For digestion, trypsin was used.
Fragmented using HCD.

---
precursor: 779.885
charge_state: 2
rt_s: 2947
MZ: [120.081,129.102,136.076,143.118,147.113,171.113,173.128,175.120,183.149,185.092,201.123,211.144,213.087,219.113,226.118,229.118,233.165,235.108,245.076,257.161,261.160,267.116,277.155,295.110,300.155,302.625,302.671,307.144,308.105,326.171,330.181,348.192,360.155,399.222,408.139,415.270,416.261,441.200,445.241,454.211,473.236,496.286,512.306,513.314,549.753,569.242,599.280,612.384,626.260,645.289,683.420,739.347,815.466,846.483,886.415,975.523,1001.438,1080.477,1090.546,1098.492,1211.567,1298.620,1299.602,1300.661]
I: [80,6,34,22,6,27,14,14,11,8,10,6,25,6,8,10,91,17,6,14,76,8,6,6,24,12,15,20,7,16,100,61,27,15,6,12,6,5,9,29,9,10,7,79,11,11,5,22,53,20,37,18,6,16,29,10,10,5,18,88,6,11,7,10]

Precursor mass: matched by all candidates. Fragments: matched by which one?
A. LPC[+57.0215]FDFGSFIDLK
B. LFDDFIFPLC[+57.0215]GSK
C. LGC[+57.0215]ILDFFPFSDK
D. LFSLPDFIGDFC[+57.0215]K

D (LFSLPDFIGDFC[+57.0215]K). The matched b and y ions number 2 for A, 3 for B, 2 for C and 14 for D.

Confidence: 99%
Peak identities: 147.113 -> y1, 307.144 -> y2, 454.211 -> y3, 569.242 -> y4, 626.260 -> y5, 739.347 -> y6, 886.415 -> y7, 1001.438 -> y8, 1098.492 -> y9, 549.753 -> y9 2+, 1211.567 -> y10, 1298.620 -> y11, 261.160 -> b2, 348.192 -> b3, 129.102 -> y1-H2O, 1080.477 -> y9-H2O, 330.181 -> b3-H2O, 233.165 -> a2, 143.118 -> int. IG-CO, 171.113 -> int. IG, 173.128 -> int. SL-CO, 183.149 -> int. LP-CO, 185.092 -> int. PD-CO, 201.123 -> int. SL, 211.144 -> int. LP, 213.087 -> int. PD, 235.108 -> int. FS, 308.105 -> int. FC[+57.0215], 326.171 -> int. LPD, 360.155 -> int. PDF, 645.289 -> int. PDFIGD, 120.081 -> imm(F)